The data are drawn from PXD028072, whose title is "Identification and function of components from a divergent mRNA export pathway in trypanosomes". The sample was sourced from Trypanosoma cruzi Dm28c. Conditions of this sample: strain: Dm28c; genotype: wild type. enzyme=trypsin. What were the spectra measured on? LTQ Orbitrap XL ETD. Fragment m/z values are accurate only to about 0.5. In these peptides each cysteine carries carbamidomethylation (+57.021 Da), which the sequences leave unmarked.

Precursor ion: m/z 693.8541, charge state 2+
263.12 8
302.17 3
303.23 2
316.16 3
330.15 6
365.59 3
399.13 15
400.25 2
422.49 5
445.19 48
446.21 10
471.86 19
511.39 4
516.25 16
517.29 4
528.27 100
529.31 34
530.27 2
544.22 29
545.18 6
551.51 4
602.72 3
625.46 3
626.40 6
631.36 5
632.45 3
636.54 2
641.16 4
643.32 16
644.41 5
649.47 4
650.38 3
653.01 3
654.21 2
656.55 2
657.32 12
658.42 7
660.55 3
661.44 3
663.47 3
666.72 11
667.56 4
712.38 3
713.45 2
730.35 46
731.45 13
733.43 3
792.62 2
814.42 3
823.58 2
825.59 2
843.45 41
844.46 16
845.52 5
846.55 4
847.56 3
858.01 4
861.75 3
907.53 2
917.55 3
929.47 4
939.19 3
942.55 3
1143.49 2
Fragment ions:
m/z 302.17: a3
m/z 303.23: y2
m/z 330.15: b3
m/z 445.19: b4
m/z 446.21: b4 isotope
m/z 471.86: y8++
m/z 516.25: a5
m/z 528.27: y4
m/z 529.31: y4 isotope
m/z 544.22: b5
m/z 545.18: b5 isotope
m/z 626.40: y5-NH3
m/z 643.32: y5
m/z 644.41: y5 isotope
m/z 657.32: b6
m/z 712.38: y6-H2O
m/z 730.35: y6
m/z 731.45: y6 isotope
m/z 843.45: y7
m/z 844.46: y7 isotope
m/z 942.55: y8
Putative peptide: (pyro)-QAFDVLSDPQKR [99%]
Elemental formula: C61H95N17O20
Calculated mass: 1385.6939 Da
Error: -0.2 ppm
Share of listed intensity explained: 72%
Bond coverage: 7 of 11
Protein: Chaperone DNAJ protein (TCDM_05671, V5AY81)
Protein's organism: Trypanosoma cruzi